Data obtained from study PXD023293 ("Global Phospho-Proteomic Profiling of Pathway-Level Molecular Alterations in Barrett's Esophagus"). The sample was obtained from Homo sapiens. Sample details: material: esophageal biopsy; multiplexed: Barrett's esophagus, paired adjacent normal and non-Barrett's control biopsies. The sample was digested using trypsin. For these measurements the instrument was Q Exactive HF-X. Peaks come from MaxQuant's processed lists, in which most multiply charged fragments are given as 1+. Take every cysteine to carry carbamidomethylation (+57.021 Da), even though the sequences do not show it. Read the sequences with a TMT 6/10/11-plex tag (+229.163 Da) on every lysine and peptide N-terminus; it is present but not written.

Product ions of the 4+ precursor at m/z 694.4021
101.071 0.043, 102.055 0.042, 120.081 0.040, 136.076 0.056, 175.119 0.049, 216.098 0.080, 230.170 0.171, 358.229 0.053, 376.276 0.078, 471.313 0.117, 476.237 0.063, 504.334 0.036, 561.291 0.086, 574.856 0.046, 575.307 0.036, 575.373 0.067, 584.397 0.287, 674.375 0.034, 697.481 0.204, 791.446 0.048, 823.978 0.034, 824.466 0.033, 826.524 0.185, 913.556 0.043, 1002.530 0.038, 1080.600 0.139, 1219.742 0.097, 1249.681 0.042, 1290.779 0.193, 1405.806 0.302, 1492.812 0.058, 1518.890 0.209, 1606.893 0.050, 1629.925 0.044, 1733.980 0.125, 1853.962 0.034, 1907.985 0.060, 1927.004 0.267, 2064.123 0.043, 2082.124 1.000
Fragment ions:
y(1)	376.276
y(2)	504.334
y(3)	575.373
y(5)	791.446
y(6)++	574.856
y(7)	1219.742
y(8)	1290.779
y(9)	1405.806
y(10)	1518.890
y(11)++	823.978
y(12)	1733.980
b(1)	358.229
b(2)	471.313
b(3)	584.397
b(4)	697.481
b(5)	826.524
b(6)	913.556
y(11)-NH3	1629.925
int SQ	216.098
Q immonium	101.071
E immonium	102.055
intact tag	230.170
Possible peptides:
1. QLLLESQSQLDAAKSEAQK | near certain, 99%
PTMs: only the fixed ones
Monoisotopic mass: 2773.5794 Da
Protein: Ribosome-binding protein 1 (RRBP1, Q9P2E9)
Residues: 1228-1246
Species: Homo sapiens
Measured neutral mass: 2773.579 Da
Stretches of unproven order: S15-E16